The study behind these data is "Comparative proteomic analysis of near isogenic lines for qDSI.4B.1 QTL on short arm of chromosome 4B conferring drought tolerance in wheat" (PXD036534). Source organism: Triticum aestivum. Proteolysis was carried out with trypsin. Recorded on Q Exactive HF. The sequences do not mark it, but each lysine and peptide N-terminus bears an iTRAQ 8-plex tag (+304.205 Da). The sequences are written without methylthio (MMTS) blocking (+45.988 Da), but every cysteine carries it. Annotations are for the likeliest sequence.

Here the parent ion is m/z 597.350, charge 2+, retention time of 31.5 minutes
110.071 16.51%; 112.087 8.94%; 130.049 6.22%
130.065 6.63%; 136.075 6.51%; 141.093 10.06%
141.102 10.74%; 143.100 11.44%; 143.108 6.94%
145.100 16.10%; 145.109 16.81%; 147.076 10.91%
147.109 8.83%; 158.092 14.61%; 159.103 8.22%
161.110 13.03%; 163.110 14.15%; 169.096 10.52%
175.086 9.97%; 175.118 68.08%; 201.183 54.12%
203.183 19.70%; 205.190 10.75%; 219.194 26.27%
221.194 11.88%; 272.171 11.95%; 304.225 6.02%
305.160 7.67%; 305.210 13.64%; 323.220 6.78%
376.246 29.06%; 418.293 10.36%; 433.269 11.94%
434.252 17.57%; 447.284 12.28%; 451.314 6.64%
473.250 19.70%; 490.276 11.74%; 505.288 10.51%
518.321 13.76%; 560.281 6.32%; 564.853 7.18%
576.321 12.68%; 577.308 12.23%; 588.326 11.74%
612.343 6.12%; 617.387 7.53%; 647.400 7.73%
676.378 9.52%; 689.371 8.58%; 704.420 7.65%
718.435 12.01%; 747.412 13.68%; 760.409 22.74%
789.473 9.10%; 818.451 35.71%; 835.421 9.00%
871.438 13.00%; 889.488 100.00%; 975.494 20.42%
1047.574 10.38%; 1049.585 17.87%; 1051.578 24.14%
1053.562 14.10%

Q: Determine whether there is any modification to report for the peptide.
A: Modifications to report: none.

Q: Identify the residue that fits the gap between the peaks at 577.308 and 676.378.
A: The distance between the peaks is 99.070, which fits the residue mass of valine (V), 99.068.

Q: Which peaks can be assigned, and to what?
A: 175.118: y1 | 490.276: y4 | 577.308: y5 | 676.378: y6 | 747.412: y7 | 818.451: y8 | 376.246: b1 | 447.284: b2 | 518.321: b3 | 617.387: b4 | 704.420: b5 | 158.092: y1-17 | 305.160: y2-17 | 473.250: y4-17 | 560.281: y5-17 | 112.087: immonium R-17 | 305.210: tag ion

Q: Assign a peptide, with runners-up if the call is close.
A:
* AAAVSPAFR [0.99]